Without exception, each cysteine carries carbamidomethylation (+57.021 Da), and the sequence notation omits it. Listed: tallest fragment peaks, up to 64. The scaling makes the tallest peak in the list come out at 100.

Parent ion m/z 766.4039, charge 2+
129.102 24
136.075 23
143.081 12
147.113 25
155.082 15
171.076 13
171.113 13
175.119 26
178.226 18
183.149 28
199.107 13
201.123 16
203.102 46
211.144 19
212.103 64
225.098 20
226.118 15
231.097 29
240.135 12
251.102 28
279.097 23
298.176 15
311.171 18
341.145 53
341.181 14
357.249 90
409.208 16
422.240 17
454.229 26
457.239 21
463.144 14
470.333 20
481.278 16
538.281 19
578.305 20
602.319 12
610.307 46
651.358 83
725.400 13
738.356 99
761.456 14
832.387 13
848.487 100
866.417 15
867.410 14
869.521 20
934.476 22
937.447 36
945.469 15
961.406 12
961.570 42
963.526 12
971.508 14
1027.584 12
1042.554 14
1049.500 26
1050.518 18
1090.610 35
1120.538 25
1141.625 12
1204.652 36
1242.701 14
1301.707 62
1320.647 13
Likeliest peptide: TEPNEISQYLPIK (0.99)
Elemental formula: C69H110N16O23 | Calculated monoisotopic mass: 1530.7930 Da | Explained intensity: 42% | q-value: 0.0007 | Taxon: Homo sapiens | Precursor neutral mass: 1530.793 Da
Peak annotations: 147.113: y1; 357.249: y3; 470.333: y4; 761.456: y6; 848.487: y7; 961.570: y8; 1090.610: y9; 1204.652: y10; 1301.707: y11; 651.358: y11 2+; 231.097: b2; 129.102: y1-H2O; 203.102: a2; 341.145: internal EPN; 454.229: internal PNEI; 136.075: imm(Y)

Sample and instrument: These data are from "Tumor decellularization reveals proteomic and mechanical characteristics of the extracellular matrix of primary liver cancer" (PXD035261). The sample under study is from Homo sapiens. The study characterizes the extracellular matrix of primary liver cancers (hepatocellular carcinoma and cholangiocarcinoma) by decellularizing tumor and adjacent liver tissue and profiling the matrix proteome, alongside mechanical testing. Tumor and adjacent non-tumor matrix scaffolds from patients were analyzed by label-free proteomics, some with repeat injections. Proteins were subjected to digestion with trypsin. Fragment spectra were generated by HCD and measured on Orbitrap Fusion Lumos.